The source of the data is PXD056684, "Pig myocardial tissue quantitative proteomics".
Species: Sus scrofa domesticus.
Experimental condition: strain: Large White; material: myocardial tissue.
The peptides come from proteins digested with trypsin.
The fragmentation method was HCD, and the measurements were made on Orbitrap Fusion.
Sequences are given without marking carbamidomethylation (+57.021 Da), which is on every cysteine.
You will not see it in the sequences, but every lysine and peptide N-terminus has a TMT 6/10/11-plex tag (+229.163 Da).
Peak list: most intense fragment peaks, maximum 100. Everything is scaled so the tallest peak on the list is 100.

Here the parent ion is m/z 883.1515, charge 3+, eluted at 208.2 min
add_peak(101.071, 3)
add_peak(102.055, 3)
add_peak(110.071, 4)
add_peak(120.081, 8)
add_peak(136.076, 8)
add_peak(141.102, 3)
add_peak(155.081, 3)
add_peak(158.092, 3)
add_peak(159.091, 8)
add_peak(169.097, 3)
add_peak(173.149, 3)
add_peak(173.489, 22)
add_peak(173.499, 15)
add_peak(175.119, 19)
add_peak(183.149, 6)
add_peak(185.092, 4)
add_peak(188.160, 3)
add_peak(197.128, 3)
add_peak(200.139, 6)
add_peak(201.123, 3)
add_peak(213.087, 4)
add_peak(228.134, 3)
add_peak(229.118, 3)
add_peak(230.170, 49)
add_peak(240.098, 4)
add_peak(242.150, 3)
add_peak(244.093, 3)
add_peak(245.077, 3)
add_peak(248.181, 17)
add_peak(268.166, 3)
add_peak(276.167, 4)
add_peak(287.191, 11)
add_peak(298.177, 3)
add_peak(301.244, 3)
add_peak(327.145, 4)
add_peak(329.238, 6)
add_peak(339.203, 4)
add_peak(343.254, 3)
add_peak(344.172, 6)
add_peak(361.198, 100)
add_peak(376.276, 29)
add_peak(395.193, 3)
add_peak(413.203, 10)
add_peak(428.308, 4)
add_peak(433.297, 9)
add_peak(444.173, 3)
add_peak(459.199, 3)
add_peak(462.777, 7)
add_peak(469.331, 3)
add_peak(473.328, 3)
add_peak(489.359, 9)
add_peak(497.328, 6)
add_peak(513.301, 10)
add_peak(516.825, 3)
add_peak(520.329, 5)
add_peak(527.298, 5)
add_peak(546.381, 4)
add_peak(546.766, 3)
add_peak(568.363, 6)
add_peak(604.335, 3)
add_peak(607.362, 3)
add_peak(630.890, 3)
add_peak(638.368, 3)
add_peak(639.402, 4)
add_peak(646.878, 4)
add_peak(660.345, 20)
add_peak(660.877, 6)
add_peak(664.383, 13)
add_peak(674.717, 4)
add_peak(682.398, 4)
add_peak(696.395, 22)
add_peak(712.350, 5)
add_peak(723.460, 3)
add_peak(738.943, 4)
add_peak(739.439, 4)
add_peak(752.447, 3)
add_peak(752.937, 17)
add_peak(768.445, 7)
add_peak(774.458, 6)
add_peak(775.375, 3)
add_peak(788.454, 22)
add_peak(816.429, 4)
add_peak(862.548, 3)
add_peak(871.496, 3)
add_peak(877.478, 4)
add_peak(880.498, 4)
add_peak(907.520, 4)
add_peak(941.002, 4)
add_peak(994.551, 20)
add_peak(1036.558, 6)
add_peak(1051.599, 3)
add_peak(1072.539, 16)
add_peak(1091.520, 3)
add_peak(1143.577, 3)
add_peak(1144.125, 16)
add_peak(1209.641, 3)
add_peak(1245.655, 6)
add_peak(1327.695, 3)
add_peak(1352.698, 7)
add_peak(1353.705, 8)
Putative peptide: GPLAAEREPGLALAPSLDLADWR
ID confidence: 99%
Molecular formula: C116[13C]4H192N31[15N]O35
Calculated mass: 2646.4332 Da
Mass error: -0.2 ppm
Explained intensity: 59%
Bonds covered: 17 of 22
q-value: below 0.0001
Residues the ladder does not order: P2-L3, P9-G10, P15-S16, L19-D21
Identified fragments: {"361.20": "y2", "230.17": "intact tag", "696.40": "b12²⁺", "788.45": "b14²⁺", "660.35": "y5", "994.55": "b18²⁺", "175.12": "y1", "752.94": "b13²⁺", "1072.54": "y9", "1144.13": "b21²⁺", "287.19": "b1", "413.20": "int. PSLD", "159.09": "immonium W", "768.45": "b6", "462.78": "b7²⁺", "1036.56": "b8-NH3", "344.17": "y2-NH3", "568.36": "b4", "660.88": "b11²⁺", "497.33": "b3", "527.30": "b8²⁺", "639.40": "b5", "880.50": "b16²⁺", "185.09": "int. PS", "339.20": "int. PGLA", "877.48": "parent-NH3³⁺", "907.52": "b7-NH3", "469.33": "a3", "201.12": "int. SL", "158.09": "y1-NH3", "141.10": "int. AP-CO", "242.15": "int. GLA", "155.08": "int. PG", "169.10": "int. AP", "775.38": "y6", "459.20": "y3-NH3", "871.50": "b16-H2O²⁺", "268.17": "int. PGL", "298.18": "int. PSL", "229.12": "int. LD", "1327.70": "y12", "1143.58": "y10", "102.06": "immonium E", "604.34": "b10²⁺"}